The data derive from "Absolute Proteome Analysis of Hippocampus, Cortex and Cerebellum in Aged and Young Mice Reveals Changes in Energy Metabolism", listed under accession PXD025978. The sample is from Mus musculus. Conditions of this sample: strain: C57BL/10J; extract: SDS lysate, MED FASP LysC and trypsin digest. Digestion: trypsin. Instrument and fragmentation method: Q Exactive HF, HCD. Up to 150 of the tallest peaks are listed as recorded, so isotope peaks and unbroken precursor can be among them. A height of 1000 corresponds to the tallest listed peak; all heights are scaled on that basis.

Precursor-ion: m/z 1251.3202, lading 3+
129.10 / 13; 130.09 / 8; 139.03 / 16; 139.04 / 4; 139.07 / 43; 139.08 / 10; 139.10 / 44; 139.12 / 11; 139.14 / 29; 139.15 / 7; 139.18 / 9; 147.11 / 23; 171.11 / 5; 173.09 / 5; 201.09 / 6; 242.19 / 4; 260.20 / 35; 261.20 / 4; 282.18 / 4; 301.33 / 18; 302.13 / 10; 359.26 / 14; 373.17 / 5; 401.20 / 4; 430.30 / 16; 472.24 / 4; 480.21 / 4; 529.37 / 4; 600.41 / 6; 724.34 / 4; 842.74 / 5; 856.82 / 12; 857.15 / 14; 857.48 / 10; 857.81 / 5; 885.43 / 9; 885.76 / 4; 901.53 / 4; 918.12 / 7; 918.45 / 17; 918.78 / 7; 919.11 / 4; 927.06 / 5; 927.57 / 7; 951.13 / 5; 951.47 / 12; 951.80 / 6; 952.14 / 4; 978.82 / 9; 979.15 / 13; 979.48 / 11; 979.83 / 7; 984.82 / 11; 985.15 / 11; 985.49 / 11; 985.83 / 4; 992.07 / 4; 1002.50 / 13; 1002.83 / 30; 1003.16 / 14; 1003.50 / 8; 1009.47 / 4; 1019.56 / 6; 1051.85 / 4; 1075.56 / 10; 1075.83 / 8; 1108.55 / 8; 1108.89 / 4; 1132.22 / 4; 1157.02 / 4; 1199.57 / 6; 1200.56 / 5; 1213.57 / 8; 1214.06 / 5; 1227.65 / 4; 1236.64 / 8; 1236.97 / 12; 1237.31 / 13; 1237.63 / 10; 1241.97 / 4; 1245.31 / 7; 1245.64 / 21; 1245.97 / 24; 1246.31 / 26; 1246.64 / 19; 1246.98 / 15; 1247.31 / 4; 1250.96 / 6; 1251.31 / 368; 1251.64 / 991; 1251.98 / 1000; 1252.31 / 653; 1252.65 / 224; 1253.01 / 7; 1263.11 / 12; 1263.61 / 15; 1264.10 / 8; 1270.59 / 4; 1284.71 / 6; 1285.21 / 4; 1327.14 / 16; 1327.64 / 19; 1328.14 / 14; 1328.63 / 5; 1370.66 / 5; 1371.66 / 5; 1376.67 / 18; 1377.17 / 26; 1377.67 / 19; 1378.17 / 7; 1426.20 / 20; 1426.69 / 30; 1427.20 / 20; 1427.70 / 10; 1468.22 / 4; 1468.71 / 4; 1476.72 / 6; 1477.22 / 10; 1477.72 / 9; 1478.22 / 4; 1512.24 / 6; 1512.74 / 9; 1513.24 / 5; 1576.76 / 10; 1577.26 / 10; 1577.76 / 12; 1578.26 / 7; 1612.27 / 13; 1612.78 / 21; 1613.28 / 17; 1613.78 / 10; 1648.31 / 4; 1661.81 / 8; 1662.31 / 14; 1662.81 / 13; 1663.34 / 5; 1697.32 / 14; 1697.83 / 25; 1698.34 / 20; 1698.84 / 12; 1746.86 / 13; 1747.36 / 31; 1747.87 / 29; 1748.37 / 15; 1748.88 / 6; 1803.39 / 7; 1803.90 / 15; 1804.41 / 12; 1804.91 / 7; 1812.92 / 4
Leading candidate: EN[Ammonia-loss]GINGELTSADRETAEEVSARIVQVVTAEAVAVLK [0.50]; or ENGIN[Ammonia-loss]GELTSADRETAEEVSARIVQVVTAEAVAVLK [0.15]
Observed mass: 3750.939 Da
Peak assignments (first sequence): 129.10 -> y1-H2O | 130.09 -> y1-NH3 | 147.11 -> y1 | 242.19 -> y2-H2O | 260.20 -> y2 | 261.20 -> y2 13C | 302.13 -> int(ETA) | 359.26 -> y3 | 373.17 -> int(TAEA) | 401.20 -> int(GELT) | 430.30 -> y4 | 529.37 -> y5 | 600.41 -> y6 | 901.53 -> y9 | 927.06 -> y18^2 | 927.57 -> y18^2 13C | 1157.02 -> b22^2 | 1213.57 -> b23^2 | 1214.06 -> b23^2 13C | 1245.31 -> p-H2O^3 | 1245.64 -> p-NH3^3 | 1245.97 -> p-NH3^3 13C | 1246.31 -> p-NH3^3 13C2 | 1246.64 -> p-NH3^3 13C3 | 1251.31 -> p^3 | 1251.64 -> p^3 13C | 1251.98 -> p^3 13C2 | 1252.31 -> p^3 13C3 | 1263.11 -> b24^2 | 1263.61 -> b24^2 13C | 1264.10 -> b24^2 13C2 | 1284.71 -> y24^2 | 1285.21 -> y24^2 13C | 1327.14 -> b25^2 | 1327.64 -> b25^2 13C | 1328.14 -> b25^2 13C2 | 1328.63 -> b25^2 13C3 | 1376.67 -> b26^2 | 1377.17 -> b26^2 13C | 1377.67 -> b26^2 13C2 | 1378.17 -> b26^2 13C3 | 1426.20 -> b27^2 | 1426.69 -> b27^2 13C | 1427.20 -> b27^2 13C2 | 1427.70 -> b27^2 13C3 | 1468.22 -> b28-NH3^2 | 1468.71 -> b28-NH3^2 13C | 1476.72 -> b28^2 | 1477.22 -> b28^2 13C | 1477.72 -> b28^2 13C2 | 1478.22 -> b28^2 13C3 | 1512.24 -> b29^2 | 1512.74 -> b29^2 13C | 1513.24 -> b29^2 13C2 | 1576.76 -> b30^2 | 1577.26 -> b30^2 13C | 1577.76 -> b30^2 13C2 | 1578.26 -> b30^2 13C3 | 1612.27 -> b31^2 | 1612.78 -> b31^2 13C | 1613.28 -> b31^2 13C2 | 1613.78 -> b31^2 13C3 | 1661.81 -> b32^2 | 1662.31 -> b32^2 13C | 1662.81 -> b32^2 13C2 | 1697.32 -> b33^2 | 1697.83 -> b33^2 13C | 1698.34 -> b33^2 13C2 | 1698.84 -> b33^2 13C3 | 1746.86 -> b34^2 | 1747.36 -> b34^2 13C | 1747.87 -> b34^2 13C2 | 1748.37 -> b34^2 13C3 | 1803.39 -> b35^2 | 1803.90 -> b35^2 13C | 1804.41 -> b35^2 13C2 | 1804.91 -> b35^2 13C3